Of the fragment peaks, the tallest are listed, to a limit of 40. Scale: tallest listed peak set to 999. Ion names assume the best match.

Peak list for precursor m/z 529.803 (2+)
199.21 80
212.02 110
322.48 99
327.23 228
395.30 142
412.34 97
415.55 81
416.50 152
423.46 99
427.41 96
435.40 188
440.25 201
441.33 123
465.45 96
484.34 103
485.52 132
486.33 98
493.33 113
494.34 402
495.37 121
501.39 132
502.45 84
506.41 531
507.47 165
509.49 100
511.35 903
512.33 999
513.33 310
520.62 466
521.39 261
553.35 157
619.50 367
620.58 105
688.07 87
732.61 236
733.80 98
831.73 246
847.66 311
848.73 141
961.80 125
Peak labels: 435.40 y3, 506.41 y4, 619.50 y5, 732.61 y6, 847.66 y7, 327.23 b3, 440.25 b4, 553.35 b5, 412.34 a4, 520.62 precursor-H2O(2+), 507.47 y4+i, 620.58 y5+i, 733.80 y6+i, 848.73 y7+i
Call: PNDLLALFR
Confidence in the match: 0.99
Molecular formula: C49H79N13O13 | Backbone bonds with an ion: 5 of 8 | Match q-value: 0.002 | Order not shown by the fragments: P1-N2, L7-R9

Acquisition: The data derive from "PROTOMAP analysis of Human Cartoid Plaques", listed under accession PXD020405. Sampled organism(s): Homo sapiens. Sample details: material: carotid atherosclerotic plaque tissue; clinical group: carotid atherosclerosis; method: SDS-PAGE in-gel tryptic digest, label-free LC-MS/MS; fraction: gel band 3. Enzymatic digestion was performed using trypsin. Fragmentation used: CID. Fragment masses are of low resolution, good to about 0.5 m/z.